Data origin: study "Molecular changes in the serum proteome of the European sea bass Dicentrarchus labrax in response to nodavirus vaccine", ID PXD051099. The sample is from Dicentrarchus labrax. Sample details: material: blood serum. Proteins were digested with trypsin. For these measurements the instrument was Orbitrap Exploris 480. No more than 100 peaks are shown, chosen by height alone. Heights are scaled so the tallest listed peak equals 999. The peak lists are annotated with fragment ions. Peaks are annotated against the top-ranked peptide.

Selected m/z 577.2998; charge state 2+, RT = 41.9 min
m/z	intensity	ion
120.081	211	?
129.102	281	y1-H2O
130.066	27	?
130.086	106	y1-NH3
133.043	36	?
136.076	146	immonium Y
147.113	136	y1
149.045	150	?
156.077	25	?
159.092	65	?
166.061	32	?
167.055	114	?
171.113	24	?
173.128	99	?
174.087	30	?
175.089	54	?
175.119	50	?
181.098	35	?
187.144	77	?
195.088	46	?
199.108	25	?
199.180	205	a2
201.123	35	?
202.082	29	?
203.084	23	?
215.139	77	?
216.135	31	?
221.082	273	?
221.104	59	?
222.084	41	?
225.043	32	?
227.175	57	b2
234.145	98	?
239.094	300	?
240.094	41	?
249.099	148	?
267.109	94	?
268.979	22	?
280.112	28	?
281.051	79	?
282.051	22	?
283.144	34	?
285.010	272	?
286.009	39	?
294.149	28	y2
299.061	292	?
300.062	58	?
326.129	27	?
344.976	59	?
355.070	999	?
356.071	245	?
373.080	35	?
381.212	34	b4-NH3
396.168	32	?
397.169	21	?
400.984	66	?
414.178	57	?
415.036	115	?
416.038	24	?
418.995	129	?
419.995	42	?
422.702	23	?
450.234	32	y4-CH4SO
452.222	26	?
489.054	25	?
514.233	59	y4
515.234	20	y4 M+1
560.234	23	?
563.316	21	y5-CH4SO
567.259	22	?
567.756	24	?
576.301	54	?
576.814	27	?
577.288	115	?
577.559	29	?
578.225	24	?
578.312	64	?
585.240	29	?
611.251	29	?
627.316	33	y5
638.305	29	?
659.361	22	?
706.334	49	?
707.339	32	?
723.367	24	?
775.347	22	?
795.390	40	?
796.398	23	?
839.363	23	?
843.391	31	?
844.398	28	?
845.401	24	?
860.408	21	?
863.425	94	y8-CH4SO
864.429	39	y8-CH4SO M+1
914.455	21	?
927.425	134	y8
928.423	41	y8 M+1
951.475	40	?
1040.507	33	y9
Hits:
1. LLGNEIGYM(ox)K (prob. 90%)
Formula: C51H84N12O16S
Calculated monoisotopic mass: 1152.5849 Da
Mass error: +0.1 ppm
Cleavages seen: 6 of 9
Species: Dicentrarchus labrax
Observed mass: 1152.585 Da
Order not shown by the fragments: G3-E5, G7-Y8